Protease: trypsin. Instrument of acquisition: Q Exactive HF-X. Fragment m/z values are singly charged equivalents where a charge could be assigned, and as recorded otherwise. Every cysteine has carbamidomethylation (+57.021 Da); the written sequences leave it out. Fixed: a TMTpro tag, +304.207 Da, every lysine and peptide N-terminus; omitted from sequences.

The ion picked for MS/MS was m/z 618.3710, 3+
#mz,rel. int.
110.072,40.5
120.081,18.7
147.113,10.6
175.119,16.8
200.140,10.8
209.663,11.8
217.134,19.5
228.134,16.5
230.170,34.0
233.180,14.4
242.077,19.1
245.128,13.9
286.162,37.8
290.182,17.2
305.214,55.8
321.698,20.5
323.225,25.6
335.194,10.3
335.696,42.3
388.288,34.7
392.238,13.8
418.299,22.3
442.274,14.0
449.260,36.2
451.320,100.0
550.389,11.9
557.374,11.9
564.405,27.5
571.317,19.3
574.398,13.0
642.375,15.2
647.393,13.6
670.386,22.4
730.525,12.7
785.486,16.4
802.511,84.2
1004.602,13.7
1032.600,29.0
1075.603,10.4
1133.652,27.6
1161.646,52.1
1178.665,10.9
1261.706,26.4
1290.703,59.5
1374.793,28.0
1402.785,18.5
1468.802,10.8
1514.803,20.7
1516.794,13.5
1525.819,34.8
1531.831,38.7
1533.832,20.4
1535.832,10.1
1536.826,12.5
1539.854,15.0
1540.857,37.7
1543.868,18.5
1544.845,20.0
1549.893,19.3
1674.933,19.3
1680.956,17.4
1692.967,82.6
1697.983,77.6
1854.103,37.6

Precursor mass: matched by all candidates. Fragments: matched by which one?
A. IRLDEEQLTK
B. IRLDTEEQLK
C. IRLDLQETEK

Option B. b and y ions matched: 5 for A, 8 for B and 5 for C.

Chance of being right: 99%
Peak annotations: 451.320 [y1+]; 802.511 [b4+]; 305.214 [tag ion]; 1161.646 [b7+]; 1032.600 [b6+]; 1374.793 [a9+]; 1133.652 [a7+]; 564.405 [y2+]; 1261.706 [y8-H2O+]; 418.299 [b1+]; 1402.785 [b9+]; 785.486 [b4-NH3+]; 1004.602 [a6+]; 574.398 [b2+]; 557.374 [b2-NH3+]